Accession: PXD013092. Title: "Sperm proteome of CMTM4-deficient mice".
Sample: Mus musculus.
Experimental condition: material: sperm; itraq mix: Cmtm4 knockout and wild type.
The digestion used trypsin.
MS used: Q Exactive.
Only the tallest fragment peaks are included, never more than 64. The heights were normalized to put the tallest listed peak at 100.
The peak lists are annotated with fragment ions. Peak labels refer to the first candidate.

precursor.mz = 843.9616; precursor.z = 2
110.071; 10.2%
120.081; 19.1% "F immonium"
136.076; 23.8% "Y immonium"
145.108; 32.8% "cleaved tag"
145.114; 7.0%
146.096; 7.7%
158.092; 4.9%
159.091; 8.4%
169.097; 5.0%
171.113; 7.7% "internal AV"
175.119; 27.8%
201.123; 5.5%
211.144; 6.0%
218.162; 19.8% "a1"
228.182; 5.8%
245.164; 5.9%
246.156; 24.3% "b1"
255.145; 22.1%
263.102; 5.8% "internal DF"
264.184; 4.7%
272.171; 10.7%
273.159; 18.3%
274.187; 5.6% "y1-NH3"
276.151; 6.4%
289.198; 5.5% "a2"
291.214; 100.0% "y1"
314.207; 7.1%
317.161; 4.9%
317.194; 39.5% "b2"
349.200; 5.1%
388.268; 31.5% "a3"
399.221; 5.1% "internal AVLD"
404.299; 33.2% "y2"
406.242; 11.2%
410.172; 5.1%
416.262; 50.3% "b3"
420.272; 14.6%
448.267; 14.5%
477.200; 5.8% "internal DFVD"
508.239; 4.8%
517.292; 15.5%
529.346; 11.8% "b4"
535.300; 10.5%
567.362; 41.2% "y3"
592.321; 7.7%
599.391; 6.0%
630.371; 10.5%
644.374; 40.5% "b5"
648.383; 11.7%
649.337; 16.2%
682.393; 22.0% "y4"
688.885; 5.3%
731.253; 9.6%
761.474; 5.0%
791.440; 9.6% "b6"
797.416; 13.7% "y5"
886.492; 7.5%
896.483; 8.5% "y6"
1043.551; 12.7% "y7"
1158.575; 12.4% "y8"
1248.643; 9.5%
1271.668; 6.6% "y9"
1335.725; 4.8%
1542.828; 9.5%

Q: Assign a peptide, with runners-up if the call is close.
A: [iTRAQ4plex]-TAVLDFVDDYLK[iTRAQ4plex] - 0.99